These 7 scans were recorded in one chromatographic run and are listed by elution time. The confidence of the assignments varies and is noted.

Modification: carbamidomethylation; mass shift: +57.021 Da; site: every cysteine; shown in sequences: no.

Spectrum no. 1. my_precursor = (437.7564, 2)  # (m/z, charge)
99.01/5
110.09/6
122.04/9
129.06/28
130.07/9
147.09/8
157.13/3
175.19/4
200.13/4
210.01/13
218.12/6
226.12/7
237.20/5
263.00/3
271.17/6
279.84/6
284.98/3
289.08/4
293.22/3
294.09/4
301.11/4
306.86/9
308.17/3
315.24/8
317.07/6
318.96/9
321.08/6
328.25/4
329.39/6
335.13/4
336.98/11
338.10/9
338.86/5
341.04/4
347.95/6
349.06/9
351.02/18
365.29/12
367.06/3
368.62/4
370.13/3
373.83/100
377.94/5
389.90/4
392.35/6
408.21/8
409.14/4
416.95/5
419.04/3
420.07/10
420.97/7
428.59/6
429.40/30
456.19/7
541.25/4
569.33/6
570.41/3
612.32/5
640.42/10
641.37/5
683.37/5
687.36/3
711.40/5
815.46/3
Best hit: no reliable match

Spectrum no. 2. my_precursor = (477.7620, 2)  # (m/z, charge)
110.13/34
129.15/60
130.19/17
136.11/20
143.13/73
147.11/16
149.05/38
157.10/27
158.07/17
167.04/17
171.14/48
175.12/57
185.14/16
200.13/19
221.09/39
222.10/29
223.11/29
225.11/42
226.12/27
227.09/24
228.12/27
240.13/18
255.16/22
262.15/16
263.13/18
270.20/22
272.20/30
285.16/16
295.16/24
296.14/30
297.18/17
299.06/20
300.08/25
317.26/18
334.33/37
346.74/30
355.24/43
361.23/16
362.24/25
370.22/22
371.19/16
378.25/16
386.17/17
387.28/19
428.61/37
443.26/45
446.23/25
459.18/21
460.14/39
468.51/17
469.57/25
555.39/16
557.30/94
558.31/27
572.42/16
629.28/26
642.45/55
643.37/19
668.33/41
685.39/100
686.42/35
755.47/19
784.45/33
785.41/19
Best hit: GLVQNGNPR 0.99
Intensity explained: 34%
What each peak is:
m/z 175.12: y1 +R
m/z 272.20: y2 +P
m/z 386.17: y3 +N
m/z 443.26: y4 +G
m/z 557.30: y5 +N
m/z 685.39: y6 +Q
m/z 784.45: y7 +V
m/z 171.14: b2 +GL
m/z 270.20: b3 +V
m/z 157.10: y1-H2O
m/z 255.16: y2-NH3
m/z 143.13: a2
m/z 558.31: y5 iso1
m/z 686.42: y6 iso1
m/z 785.41: y7 iso1

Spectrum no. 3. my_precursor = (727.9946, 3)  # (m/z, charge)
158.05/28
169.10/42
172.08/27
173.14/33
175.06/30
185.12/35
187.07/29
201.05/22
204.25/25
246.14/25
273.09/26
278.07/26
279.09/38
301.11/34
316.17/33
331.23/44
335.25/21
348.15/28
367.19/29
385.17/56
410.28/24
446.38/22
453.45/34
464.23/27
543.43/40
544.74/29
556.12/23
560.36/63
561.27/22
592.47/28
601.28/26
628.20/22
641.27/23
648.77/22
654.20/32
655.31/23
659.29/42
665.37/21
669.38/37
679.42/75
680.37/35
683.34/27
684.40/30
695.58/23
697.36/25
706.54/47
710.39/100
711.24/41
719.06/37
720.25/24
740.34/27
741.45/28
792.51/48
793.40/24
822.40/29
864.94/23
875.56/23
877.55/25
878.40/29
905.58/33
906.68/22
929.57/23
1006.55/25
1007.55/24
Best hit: unassigned

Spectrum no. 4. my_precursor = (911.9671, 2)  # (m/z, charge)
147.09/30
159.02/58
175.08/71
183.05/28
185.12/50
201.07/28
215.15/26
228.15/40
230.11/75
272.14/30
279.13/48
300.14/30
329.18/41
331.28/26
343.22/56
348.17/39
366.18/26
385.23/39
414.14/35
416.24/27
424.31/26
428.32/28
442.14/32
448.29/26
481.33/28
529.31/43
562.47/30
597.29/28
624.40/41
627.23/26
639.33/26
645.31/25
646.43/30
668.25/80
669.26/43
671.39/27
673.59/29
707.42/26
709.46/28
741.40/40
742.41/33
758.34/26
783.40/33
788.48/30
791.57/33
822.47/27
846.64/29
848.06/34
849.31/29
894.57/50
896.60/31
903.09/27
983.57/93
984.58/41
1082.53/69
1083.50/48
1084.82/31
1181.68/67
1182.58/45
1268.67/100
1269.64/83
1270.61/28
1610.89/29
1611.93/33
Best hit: VLGGDISVVSIDGYGTDR 0.99
Intensity explained: 46%
What each peak is:
m/z 175.08: y1 +R
m/z 448.29: y4 +GTD
m/z 668.25: y6 +GY
m/z 783.40: y7 +D
m/z 896.60: y8 +I
m/z 983.57: y9 +S
m/z 1082.53: y10 +V
m/z 1181.68: y11 +V
m/z 1268.67: y12 +S
m/z 1610.89: y16
m/z 442.14: b5
m/z 741.40: b8 +ISV
m/z 272.14: y2-H2O
m/z 424.31: b5-H2O
m/z 624.40: b7-H2O
m/z 822.47: b9-H2O
m/z 185.12: a2
m/z 903.09: precursor-H2O++
m/z 669.26: y6 iso1
m/z 984.58: y9 iso1
m/z 1083.50: y10 iso1
m/z 1182.58: y11 iso1
m/z 1269.64: y12 iso1
m/z 1611.93: y16 iso1

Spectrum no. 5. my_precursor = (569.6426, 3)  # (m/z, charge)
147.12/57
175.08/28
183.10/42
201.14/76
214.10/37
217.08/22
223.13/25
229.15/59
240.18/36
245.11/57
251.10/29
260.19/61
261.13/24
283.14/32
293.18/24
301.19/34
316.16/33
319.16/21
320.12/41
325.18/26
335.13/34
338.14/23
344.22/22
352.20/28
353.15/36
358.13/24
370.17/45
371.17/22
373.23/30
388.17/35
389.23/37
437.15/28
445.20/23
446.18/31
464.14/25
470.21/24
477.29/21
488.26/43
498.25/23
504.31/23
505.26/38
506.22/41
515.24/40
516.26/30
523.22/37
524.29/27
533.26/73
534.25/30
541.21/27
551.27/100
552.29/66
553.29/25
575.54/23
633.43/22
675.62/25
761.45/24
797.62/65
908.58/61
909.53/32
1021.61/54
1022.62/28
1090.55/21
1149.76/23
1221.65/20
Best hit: IDEAEKLFQEMILK 0.99
Intensity explained: 30%
What each peak is:
m/z 147.12: y1 +K
m/z 260.19: y2 +L
m/z 373.23: y3 +I
m/z 504.31: y4 +M
m/z 633.43: y5 +E
m/z 761.45: y6 +Q
m/z 908.58: y7 +F
m/z 1021.61: y8 +L
m/z 1149.76: y9 +K
m/z 575.54: y9++
m/z 675.62: y11++ +AE
m/z 797.62: y13++ +DE
m/z 229.15: b2 +ID
m/z 358.13: b3 +E
m/z 201.14: a2
m/z 909.53: y7 iso1
m/z 1022.62: y8 iso1

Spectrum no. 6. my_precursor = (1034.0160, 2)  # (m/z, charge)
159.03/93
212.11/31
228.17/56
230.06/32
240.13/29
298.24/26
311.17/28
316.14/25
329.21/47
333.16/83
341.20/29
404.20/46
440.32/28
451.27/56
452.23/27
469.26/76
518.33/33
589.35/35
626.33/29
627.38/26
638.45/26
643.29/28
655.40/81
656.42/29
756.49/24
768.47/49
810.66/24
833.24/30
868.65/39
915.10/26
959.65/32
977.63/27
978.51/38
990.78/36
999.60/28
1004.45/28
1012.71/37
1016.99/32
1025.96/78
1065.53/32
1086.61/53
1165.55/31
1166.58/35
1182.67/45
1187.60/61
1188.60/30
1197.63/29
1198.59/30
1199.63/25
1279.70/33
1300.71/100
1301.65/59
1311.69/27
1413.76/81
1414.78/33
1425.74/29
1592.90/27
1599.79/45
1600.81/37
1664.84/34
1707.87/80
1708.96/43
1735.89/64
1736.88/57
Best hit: no peptide assigned

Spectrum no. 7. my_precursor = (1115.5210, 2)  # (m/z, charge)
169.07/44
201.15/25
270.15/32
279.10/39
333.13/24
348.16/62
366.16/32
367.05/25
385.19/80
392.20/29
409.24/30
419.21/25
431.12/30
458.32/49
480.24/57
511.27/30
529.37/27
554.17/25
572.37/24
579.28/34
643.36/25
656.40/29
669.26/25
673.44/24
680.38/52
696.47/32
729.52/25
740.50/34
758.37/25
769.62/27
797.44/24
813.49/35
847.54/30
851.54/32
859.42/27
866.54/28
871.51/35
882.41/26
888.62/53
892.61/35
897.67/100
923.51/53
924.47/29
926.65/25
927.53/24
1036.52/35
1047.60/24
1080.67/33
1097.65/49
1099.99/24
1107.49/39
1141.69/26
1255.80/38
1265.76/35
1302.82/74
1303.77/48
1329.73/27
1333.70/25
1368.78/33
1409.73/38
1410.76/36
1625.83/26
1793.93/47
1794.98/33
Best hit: no peptide assigned

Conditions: Material from Trypanosoma brucei was analysed. Conditions of this sample: strain: procyclic form 29-13; material: mitochondrial extract; extract: streptavidin pulldown of biotinylated proteins; genotype: RESC6-TurboID, RESC14 RNAi. The protease here was trypsin. Peptides were fragmented with HCD and the spectra were recorded on Orbitrap Fusion Lumos. Low-resolution MS/MS; allow 0.5 m/z on fragment masses.